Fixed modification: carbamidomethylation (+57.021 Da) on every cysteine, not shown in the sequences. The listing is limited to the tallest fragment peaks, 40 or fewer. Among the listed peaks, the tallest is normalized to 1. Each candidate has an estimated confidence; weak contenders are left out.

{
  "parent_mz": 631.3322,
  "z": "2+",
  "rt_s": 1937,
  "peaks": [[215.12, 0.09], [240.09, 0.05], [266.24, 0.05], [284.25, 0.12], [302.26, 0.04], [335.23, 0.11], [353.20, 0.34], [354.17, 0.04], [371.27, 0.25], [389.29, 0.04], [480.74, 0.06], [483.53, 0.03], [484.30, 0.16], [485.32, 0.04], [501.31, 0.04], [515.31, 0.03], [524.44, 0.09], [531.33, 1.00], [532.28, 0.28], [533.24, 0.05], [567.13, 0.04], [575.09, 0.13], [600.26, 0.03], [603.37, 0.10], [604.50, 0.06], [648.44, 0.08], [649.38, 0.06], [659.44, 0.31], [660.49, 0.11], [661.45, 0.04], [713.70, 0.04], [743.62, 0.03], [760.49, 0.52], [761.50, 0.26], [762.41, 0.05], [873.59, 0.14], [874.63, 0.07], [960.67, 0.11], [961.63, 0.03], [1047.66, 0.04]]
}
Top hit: [Acetyl]-ATSSLTKPQMR, almost certain
Molecular formula: C52H92N16O18S | Mass error: +0.2 ppm | Cleavages seen: 7 of 10 | Measured neutral mass: 1260.650 Da | Order taken from the database: P8-R11
Peaks accounted for: 215.12 -> b2; 284.25 -> b3-H2O; 302.26 -> b3; 371.27 -> b4-H2O; 389.29 -> b4; 480.74 -> y8++; 484.30 -> b5-H2O; 515.31 -> y9-H2O++; 524.44 -> y9++; 531.33 -> y4; 532.28 -> y4 isotope; 575.09 -> y10++; 603.37 -> b6; 659.44 -> y5; 660.49 -> y5 isotope; 760.49 -> y6; 761.50 -> y6 isotope; 873.59 -> y7; 874.63 -> y7 isotope; 960.67 -> y8; 961.63 -> y8 isotope; 1047.66 -> y9

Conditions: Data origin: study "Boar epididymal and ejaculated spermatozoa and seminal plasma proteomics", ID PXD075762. Origin (species): Sus scrofa domesticus. The sample: strain: Pietrain; material: epididymal spermatozoa; health: mature fertile; fraction: gel band 19; extract: SDS extraction, SDS-PAGE in-gel tryptic digest. The proteins were cleaved with trypsin. Data were collected with CID fragmentation on LTQ Orbitrap Velos. Low-resolution MS/MS; allow 0.5 m/z on fragment masses.